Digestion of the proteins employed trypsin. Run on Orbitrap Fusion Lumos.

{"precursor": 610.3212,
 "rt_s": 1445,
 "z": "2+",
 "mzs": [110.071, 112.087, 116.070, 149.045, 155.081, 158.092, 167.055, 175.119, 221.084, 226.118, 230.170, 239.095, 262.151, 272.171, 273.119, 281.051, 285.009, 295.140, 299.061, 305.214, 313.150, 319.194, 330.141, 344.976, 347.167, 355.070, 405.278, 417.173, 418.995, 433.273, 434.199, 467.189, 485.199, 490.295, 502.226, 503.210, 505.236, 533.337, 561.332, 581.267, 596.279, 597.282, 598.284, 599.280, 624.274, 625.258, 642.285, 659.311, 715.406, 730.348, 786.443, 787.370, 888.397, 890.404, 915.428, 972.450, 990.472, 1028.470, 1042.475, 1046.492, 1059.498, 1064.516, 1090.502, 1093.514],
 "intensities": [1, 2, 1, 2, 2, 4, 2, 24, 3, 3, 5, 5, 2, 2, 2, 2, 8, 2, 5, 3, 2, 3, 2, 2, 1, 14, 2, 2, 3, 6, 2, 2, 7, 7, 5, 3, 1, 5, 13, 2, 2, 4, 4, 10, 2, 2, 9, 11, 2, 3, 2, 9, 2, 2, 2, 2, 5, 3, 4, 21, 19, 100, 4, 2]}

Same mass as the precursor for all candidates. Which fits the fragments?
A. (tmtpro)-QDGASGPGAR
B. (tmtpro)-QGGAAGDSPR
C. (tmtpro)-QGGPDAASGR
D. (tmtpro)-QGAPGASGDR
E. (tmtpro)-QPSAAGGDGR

(tmtpro)-QGAPGASGDR, option D. Matching b and y ions: 3 for A, 6 for B, 5 for C, 12 for D and 4 for E.

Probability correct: 0.99
Fragment annotation: 112.087 imm R-17, 158.092 y1-17, 175.119 y1, 226.118 int. GAP, 273.119 y2-17, 305.214 tag ion, 313.150 int. PGAS, 330.141 y3-17, 347.167 y3, 405.278 a1, 417.173 y4-17, 433.273 b1, 434.199 y4, 485.199 int. PGASGD, 490.295 b2, 505.236 y5, 533.337 a3, 561.332 b3, 642.285 y7-17, 659.311 y7, 715.406 b5, 730.348 y8, 786.443 b6, 787.370 y9